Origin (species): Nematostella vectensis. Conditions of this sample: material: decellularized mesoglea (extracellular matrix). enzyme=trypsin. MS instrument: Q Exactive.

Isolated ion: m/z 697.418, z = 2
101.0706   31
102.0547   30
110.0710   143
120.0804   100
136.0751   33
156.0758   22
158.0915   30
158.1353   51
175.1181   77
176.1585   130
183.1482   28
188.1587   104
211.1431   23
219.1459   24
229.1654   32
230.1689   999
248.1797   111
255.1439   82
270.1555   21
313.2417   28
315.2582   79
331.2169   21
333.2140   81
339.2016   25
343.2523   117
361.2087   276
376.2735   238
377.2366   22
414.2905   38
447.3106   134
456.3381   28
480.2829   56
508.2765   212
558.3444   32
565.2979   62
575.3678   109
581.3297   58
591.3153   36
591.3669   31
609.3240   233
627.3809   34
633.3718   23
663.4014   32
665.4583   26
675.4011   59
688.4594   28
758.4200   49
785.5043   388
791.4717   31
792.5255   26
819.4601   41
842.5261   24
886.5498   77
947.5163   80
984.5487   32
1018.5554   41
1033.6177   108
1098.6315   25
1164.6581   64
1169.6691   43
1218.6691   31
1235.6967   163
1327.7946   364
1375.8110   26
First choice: (+229.16)-MFTPLQAK(+229.16) (confidence 99%)
Mods: a TMT 6/10/11-plex tag on the N-terminus and a TMT 6/10/11-plex tag on K8; Elemental formula: C59[13C]8H110N12[15N]2O15S; Theoretical neutral mass: 1392.8205 Da; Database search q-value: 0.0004; Protein match: Uncharacterized protein (NEMVEDRAFT_v1g240891, A7RV40); Taxon: Nematostella vectensis; Order taken from the database: P4-L5
Peak labels:
101.0706   31 [immonium Q]
102.0547   30 [unknown]
110.0710   143 [unknown]
120.0804   100 [immonium F]
136.0751   33 [unknown]
156.0758   22 [unknown]
158.0915   30 [unknown]
158.1353   51 [unknown]
175.1181   77 [unknown]
176.1585   130 [unknown]
183.1482   28 [int. PL-CO]
188.1587   104 [unknown]
211.1431   23 [int. PL]
219.1459   24 [unknown]
229.1654   32 [unknown]
230.1689   999 [whole tag]
248.1797   111 [unknown]
255.1439   82 [unknown]
270.1555   21 [unknown]
313.2417   28 [unknown]
315.2582   79 [unknown]
331.2169   21 [unknown]
333.2140   81 [a1]
339.2016   25 [int. PLQ]
343.2523   117 [unknown]
361.2087   276 [b1]
376.2735   238 [y1]
377.2366   22 [unknown]
414.2905   38 [unknown]
447.3106   134 [y2]
456.3381   28 [unknown]
480.2829   56 [a2]
508.2765   212 [b2]
558.3444   32 [y3-NH3]
565.2979   62 [unknown]
575.3678   109 [y3]
581.3297   58 [a3]
591.3153   36 [b3-H2O]
591.3669   31 [unknown]
609.3240   233 [b3]
627.3809   34 [unknown]
633.3718   23 [unknown]
663.4014   32 [unknown]
665.4583   26 [unknown]
675.4011   59 [unknown]
688.4594   28 [unknown]
758.4200   49 [unknown]
785.5043   388 [y5]
791.4717   31 [unknown]
792.5255   26 [unknown]
819.4601   41 [b5]
842.5261   24 [unknown]
886.5498   77 [y6]
947.5163   80 [b6]
984.5487   32 [unknown]
1018.5554   41 [b7]
1033.6177   108 [y7]
1098.6315   25 [unknown]
1164.6581   64 [unknown]
1169.6691   43 [unknown]
1218.6691   31 [unknown]
1235.6967   163 [unknown]
1327.7946   364 [unknown]
1375.8110   26 [unknown]